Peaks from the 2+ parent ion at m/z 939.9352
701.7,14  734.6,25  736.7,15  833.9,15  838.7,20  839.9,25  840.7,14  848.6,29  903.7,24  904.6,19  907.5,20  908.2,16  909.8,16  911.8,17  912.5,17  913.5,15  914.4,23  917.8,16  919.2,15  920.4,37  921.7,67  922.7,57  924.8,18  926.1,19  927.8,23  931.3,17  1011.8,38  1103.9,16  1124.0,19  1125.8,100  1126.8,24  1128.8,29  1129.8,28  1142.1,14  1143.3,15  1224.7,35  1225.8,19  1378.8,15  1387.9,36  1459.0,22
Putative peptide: SLGYAYVNYNTGQDASR (almost certain, 99%)
Elemental formula: C81H119N23O29 | Calculated monoisotopic mass: 1877.8544 Da | Bonds covered: 7 of 16 | Order taken from the database: S1-Y4, T11-R17
Peak annotations:
- 734.6: y7
- 848.6: y8
- 1011.8: y9
- 1125.8: y10
- 1224.7: y11
- 1387.9: y12
- 1459.0: y13
- 736.7: b7-H2O
- 1128.8: b10-NH3
- 931.3: p-H2O^2+
- 1126.8: y10 M+1
- 1225.8: y11 M+1

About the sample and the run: Sample organism: Selaginella moellendorffii. Sample details: run type: fraction series; material: green tissue; extract: native protein extract, size exclusion chromatography; fraction: SEC fraction 12. Proteins were proteolysed with trypsin. The data come from Orbitrap Fusion Lumos. The fragment scans are low resolution (about ±0.5 m/z).